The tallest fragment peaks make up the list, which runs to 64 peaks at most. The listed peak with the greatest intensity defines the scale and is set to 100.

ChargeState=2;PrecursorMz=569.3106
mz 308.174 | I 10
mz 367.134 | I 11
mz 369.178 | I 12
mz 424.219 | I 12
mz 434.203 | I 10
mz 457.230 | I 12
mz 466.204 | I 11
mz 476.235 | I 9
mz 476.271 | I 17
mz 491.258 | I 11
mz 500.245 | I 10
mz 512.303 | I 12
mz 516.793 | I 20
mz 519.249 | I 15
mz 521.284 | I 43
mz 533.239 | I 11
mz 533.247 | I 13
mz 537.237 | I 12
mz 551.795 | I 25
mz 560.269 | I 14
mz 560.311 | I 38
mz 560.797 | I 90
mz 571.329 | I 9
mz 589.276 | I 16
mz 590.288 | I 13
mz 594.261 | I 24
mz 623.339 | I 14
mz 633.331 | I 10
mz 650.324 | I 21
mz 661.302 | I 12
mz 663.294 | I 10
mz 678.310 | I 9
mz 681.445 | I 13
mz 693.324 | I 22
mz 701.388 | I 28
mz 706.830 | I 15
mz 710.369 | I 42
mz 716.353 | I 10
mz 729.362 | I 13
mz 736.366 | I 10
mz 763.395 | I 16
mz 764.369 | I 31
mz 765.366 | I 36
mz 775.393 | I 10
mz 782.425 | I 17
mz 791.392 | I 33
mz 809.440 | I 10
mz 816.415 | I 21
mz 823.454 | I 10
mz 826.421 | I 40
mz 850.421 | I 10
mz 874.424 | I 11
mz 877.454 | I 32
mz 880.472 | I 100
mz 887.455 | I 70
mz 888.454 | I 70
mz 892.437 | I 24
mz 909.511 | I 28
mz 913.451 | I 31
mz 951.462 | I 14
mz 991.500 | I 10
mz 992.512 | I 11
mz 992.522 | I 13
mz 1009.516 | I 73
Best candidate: KEGLSFETVK (0.99)
Mods: none
Precursor error: -1.0 ppm
Explained intensity: 34%
Observed mass: 1136.607 Da
Fragment annotation: 476.27 -> y_4+ | 560.31 -> prec-H2O++ | 560.80 -> prec-NH3++ | 623.34 -> y_5+ | 710.37 -> y_6+ | 763.40 -> a_7+ | 791.39 -> b_7+ | 823.45 -> y_7+ | 874.42 -> b_8-H2O+ | 880.47 -> y_8+ | 892.44 -> b_8+ | 991.50 -> b_9+ | 992.51 -> b_9+ isotope | 1009.52 -> y_9+
Probably co-isolated: NLDNHVAIIK/2 at m/z 568.82, with 594.26 -> b_5+ | 693.32 -> b_6+ | 764.37 -> b_7+ | 877.45 -> b_8+ | 909.51 -> y_8+

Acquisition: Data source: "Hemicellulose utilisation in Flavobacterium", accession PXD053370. The sample was prepared from Flavobacterium sp. F52. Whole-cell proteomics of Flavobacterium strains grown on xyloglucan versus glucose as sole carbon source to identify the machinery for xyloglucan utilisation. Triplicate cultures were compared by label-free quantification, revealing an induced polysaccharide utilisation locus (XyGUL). Sample conditions: strain: DSM2064 (UW101); material: whole cells; medium: minimal A medium with xyloglucan. The proteins had been digested by trypsin. MS instrument: Orbitrap Fusion.